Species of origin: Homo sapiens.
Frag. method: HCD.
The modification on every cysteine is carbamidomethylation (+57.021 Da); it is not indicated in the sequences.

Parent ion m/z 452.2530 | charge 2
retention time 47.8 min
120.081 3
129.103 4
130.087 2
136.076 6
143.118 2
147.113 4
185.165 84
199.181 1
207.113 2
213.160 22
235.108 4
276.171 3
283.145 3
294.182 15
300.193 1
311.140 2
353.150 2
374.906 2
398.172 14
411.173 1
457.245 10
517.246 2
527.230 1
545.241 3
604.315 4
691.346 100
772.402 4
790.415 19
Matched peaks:
147.113	y1
294.182	y2
457.245	y3
604.315	y4
691.346	y5
790.415	y6
213.160	b2
300.193	b3
129.103	y1-H2O
130.087	y1-NH3
276.171	y2-H2O
772.402	y6-H2O
185.165	a2
207.113	int(SF-CO)
235.108	int(SF)
283.145	int(FY-CO)
311.140	int(FY)
398.172	int(SFY)
545.241	int(SFYF)
120.081	imm F
136.076	imm Y
Match: IVSFYFK, probability 99%
Mods: none; Molecular formula: C47H66N8O10; Bonds covered: 6 of 6; Protein's organism: Homo sapiens; Observed mass: 902.491 Da